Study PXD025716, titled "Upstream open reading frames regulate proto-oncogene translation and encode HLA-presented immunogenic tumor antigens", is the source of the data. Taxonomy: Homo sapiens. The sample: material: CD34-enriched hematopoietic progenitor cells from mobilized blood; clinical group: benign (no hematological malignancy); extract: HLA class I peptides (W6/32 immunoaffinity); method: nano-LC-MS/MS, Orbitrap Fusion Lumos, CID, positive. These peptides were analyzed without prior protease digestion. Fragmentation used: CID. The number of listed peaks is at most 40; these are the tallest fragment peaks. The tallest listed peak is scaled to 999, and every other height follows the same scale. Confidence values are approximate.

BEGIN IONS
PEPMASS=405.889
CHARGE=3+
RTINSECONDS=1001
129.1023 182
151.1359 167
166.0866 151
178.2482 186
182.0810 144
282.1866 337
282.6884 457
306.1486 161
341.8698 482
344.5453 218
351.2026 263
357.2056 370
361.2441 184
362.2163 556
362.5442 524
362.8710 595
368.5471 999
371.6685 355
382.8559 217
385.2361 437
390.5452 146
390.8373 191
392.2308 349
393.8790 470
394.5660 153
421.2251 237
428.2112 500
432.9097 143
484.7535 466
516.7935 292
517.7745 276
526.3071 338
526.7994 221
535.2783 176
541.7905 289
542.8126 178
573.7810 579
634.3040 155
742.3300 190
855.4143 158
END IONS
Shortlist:
* HRSTEMILTK | 99%
Modified residues: none
Calculated mass: 1214.6441 Da
Matched intensity: 19%
Bond coverage: 5 of 9
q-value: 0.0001
Precursor neutral mass: 1214.645 Da
Order not shown by the fragments: H1-E5
Marked peaks: 129.1023 is y1-H2O; 306.1486 is b5²⁺; 361.2441 is y3; 371.6685 is b6²⁺; 428.2112 is b7²⁺; 484.7535 is b8²⁺; 535.2783 is b9²⁺; 742.3300 is b6; 855.4143 is b7